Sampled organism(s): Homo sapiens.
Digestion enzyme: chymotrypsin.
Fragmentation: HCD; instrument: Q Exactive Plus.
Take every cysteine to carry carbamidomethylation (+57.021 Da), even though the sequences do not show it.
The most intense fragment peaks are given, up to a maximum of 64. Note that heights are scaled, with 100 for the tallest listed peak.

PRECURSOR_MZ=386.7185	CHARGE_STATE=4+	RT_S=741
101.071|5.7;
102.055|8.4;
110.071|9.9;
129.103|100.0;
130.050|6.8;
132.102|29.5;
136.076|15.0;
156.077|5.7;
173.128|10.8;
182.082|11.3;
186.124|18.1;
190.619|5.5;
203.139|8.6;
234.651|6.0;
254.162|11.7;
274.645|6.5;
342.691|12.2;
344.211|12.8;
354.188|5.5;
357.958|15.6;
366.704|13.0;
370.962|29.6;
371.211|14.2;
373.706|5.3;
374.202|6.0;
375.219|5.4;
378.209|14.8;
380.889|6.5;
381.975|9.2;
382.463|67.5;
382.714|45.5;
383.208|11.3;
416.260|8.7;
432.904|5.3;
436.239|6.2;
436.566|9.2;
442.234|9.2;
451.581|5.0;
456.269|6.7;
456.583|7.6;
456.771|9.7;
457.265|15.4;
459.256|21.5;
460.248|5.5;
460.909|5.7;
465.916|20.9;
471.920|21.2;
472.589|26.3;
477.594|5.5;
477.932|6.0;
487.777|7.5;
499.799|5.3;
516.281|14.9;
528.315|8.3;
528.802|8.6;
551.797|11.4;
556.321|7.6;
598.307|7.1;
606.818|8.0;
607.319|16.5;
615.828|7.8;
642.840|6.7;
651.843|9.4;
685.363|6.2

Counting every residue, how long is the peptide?
It has 14 residues.

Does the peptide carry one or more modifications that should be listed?
Modifications to report: none.

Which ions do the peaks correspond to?
101.071: immonium Q; 102.055: immonium E; 132.102: y1; 186.124: b2; 203.139: y2; 344.211: y6++; 382.463: p-NH3++++; 382.714: p-NH3++++ isotope; 459.256: y8++; 472.589: y13+++; 516.281: y9++; 551.797: y10++; 606.818: y11-H2O++; 607.319: y11-NH3++; 615.828: y11++

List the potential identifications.
- KGKQANTEERKAAL (confidence 99%)

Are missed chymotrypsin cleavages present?
None present.